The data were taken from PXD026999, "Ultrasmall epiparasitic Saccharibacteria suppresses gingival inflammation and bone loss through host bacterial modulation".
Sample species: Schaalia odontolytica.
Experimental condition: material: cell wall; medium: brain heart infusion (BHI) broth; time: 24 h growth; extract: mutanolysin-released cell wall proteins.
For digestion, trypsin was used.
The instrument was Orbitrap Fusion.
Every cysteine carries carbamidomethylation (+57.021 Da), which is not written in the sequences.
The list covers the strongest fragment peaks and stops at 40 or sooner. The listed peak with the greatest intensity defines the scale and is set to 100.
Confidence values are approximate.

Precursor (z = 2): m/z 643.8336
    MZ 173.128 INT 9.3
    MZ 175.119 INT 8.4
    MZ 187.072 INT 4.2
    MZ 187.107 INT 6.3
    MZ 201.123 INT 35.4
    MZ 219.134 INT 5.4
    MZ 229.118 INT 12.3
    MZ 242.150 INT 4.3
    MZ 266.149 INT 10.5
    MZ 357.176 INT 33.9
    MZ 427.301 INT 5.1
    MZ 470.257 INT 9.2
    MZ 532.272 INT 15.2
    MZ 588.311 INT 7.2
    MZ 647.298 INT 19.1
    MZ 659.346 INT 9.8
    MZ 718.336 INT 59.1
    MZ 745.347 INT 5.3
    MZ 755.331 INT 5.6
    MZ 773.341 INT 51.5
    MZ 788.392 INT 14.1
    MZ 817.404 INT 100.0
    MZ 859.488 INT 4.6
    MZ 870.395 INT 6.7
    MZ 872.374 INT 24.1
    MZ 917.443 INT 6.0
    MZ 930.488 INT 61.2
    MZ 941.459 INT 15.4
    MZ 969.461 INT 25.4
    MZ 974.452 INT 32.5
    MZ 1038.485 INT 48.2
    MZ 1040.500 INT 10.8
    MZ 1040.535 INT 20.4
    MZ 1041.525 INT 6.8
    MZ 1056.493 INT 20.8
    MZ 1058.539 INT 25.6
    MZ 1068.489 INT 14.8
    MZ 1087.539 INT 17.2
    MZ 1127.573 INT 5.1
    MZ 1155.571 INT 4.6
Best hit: DIQIVADEIDR
Match probability: 99%
Precursor error: +1.0 ppm | Explained intensity: 53% | Peptide ends: one end was not made by the enzyme
Identified fragments: y1 at 175.119, int. AD at 187.072, a2 at 201.123, b2 at 229.118, int. IQ at 242.150, b3 at 357.176, b4 at 470.257, y4 at 532.272, y5 at 647.298, y6 at 718.336, y7 at 817.404, y8 at 930.488, y9-H2O at 1040.535, y9-NH3 at 1041.525, y9 at 1058.539